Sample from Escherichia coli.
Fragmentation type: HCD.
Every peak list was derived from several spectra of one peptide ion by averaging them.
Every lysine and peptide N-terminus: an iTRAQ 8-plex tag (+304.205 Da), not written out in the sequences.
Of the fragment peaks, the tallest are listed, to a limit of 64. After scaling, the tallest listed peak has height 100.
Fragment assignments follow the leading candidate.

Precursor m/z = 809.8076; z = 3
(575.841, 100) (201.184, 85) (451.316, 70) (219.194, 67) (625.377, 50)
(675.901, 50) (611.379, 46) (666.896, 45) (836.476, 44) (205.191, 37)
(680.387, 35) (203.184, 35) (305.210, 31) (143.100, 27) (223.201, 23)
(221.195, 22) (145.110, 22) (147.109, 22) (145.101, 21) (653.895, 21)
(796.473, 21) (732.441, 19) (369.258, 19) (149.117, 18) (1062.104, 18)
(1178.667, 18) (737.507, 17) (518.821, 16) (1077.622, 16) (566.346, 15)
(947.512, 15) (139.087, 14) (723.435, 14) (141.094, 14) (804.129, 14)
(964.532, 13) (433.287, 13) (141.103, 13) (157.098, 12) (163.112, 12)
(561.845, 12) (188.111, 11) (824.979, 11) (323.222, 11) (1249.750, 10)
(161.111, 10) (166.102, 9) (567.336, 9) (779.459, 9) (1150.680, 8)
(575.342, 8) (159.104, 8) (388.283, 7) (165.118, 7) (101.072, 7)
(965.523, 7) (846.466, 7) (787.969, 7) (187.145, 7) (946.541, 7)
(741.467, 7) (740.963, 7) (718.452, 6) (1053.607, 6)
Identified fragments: imm. Q (101.072), internal-GV (157.098), cleaved tag (305.210), b1++ (369.258), b2++ (433.287), y1+ (451.316), b4++ (518.821), y2+ (566.346), b5-NH3++ (567.336), b5++ (575.841), b6++ (625.377), b7-H2O++ (666.896), b7++ (675.901), y3+ (680.387), b8-H2O++ (723.435), b8++ (732.441), b1+ (737.507), y4+ (779.459), b9-NH3++ (787.969), b9++ (796.473), precursor-NH3+++ (804.129), b10++ (824.979), y5+ (836.476), y6-NH3+ (947.512), y6+ (964.532), y6+ iso1 (965.523), y7+ (1077.622), b5+ (1150.680), y8+ (1178.667), b6+ (1249.750)
Likeliest peptide: KQGNNVTLQGVNDK 0.99
Mods: only the fixed ones | Formula: C83[13C]21H179N30[15N]3O32 | Monoisotopic mass: 2426.4009 Da | Explained intensity: 52% | Backbone bonds with an ion: 12 of 13 | Residues the ladder does not order: G3-N4